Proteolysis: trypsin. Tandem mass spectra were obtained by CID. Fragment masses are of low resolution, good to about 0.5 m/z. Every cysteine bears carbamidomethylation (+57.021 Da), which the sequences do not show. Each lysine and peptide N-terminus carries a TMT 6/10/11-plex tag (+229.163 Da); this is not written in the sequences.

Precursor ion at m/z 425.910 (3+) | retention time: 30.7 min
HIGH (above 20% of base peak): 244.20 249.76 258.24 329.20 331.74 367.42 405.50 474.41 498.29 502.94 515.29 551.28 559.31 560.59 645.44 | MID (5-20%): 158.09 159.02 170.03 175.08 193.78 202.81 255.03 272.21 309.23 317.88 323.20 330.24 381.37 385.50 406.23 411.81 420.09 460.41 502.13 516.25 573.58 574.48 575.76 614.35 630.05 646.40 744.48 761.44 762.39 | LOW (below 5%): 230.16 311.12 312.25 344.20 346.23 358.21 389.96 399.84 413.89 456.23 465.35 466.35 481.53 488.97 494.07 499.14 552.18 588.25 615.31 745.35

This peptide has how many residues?
8 amino acid residues.

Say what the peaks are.
175.08	y1 +R
272.21	y2 +P
329.20	y3 +G
614.35	y5 +VW
193.78	b1++ +R
331.74	b3++ +EF
474.41	b5++ +VW
502.94	b6++ +G
551.28	b7++ +P
158.09	y1-NH3
358.21	a1
258.24	y4++ or b2++
381.37	y6++ or b4++
498.29	b2-NH3 or y4-NH3
515.29	y4 or b2
744.48	b4-NH3 or y6-NH3
761.44	y6 or b4
420.09	precursor-H2O+++
159.02	imm(W)
615.31	y5 isotope

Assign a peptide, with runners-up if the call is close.
REFVWGPR, 0.99

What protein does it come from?
Opioid growth factor receptor (Ogfr, Q99PG2, Mus musculus), residues 272 to 279.

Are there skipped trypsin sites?
1 missed, following R1.

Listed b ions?
b1, b3, b5, b6 and b7.

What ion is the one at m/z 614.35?
Ion: y5. m/z: 614.35. Corresponds to the last 5 residues (VWGPR), charge 1+.